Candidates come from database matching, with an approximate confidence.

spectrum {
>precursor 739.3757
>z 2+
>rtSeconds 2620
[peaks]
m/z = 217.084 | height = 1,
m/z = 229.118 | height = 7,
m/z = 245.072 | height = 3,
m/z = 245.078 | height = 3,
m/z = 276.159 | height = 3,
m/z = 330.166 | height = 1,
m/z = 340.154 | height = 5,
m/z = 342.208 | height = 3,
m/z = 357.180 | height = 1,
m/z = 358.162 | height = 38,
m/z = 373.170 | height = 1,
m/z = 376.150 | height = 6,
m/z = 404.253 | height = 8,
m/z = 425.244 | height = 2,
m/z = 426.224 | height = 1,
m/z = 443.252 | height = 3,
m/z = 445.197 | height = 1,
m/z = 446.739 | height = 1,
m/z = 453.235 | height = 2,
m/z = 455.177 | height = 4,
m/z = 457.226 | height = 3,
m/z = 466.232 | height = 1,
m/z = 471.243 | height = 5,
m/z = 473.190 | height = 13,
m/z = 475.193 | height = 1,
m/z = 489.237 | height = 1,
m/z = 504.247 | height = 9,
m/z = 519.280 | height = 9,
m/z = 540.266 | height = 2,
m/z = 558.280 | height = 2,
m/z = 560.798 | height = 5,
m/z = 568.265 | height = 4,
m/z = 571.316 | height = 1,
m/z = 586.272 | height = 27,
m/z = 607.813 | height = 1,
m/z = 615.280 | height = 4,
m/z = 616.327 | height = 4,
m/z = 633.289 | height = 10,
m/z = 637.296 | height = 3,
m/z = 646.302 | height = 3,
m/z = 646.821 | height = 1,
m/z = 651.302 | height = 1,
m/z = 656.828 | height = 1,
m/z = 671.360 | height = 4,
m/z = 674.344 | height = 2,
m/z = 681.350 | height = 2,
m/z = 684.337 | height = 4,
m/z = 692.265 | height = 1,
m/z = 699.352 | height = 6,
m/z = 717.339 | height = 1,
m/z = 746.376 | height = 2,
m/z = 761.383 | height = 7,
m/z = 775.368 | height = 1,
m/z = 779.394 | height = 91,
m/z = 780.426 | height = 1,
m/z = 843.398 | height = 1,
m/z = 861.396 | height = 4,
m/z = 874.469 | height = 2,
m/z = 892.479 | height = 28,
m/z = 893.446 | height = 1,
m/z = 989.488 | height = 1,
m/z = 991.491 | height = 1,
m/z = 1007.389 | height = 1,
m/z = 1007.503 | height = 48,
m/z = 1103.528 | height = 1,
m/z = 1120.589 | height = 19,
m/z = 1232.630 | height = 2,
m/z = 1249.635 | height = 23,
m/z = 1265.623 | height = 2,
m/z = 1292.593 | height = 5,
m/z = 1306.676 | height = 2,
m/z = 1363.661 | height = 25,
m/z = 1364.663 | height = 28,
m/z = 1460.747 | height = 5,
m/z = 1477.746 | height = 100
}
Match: IDEIDLPYDKEK (99%)
Molecular formula: C66H104N14O24 | Theoretical neutral mass: 1476.7348 Da | Mass error: +1.4 ppm | Intensity explained: 83% | Cleavages seen: 9 of 11 | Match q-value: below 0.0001 | Stretches of unproven order: P7-Y8, E11-K12
Fragment assignments: 276.159 y2 +EK, 404.253 y3 +K, 519.280 y4 +D, 779.394 y6 +PY, 892.479 y7 +L, 446.739 y7^2+, 1007.503 y8 +D, 1120.589 y9 +I, 560.798 y9^2+, 1249.635 y10 +E, 1364.663 y11 +D, 229.118 b2 +ID, 358.162 b3 +E, 471.243 b4 +I, 586.272 b5 +D, 699.352 b6 +L, 761.383 y6-H2O, 874.469 y7-H2O, 989.488 y8-H2O, 340.154 b3-H2O, 453.235 b4-H2O, 568.265 b5-H2O, 681.350 b6-H2O, 330.166 a3, 443.252 a4, 558.280 a5, 671.360 a6, 1477.746 prec, 245.078 internal-DE, 373.170 internal-DKE, 376.150 internal-PYD, 473.190 internal-DEID, 489.237 internal-DLPY, 504.247 internal-PYDK, 633.289 internal-PYDKE

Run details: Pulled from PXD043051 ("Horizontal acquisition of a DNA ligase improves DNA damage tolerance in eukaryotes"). The sample derives from Adineta vaga. The protein sample was treated with trypsin for digestion. The instrument was timsTOF Pro.